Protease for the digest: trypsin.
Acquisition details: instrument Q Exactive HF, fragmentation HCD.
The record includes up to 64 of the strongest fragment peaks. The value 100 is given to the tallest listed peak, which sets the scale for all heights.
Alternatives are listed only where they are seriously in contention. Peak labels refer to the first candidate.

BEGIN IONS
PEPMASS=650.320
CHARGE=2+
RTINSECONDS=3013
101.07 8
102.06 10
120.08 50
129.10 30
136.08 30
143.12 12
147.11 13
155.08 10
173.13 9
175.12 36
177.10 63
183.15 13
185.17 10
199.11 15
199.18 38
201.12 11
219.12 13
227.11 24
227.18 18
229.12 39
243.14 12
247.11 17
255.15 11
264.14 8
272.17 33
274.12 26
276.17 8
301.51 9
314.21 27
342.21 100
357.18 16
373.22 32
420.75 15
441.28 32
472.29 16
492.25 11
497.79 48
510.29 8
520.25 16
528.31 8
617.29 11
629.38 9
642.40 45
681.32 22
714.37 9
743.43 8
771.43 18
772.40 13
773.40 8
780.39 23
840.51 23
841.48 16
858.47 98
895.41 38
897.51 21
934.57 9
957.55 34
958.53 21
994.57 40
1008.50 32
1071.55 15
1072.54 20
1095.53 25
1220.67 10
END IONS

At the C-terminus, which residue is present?
The residue is arginine (R).

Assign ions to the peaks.
175.12 = y1 +R, 276.17 = y2 +T, 681.32 = y5 +FEE, 780.39 = y6 +V, 1008.50 = y8 +ID, 1095.53 = y9 +S, 520.25 = b4, 895.41 = b7 +VFE, 274.12 = b2-H2O, 177.10 = a1, 264.14 = a2, 492.25 = a4, 102.06 = E immonium, 120.08 = F immonium

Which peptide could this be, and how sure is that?
[+57.0215]-FSIDVFEETR
Conf.: fairly high, 90%
Next best: nothing close

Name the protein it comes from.
Homogentisate 1,2-dioxygenase (HGD, Q93099), residues 188 to 197.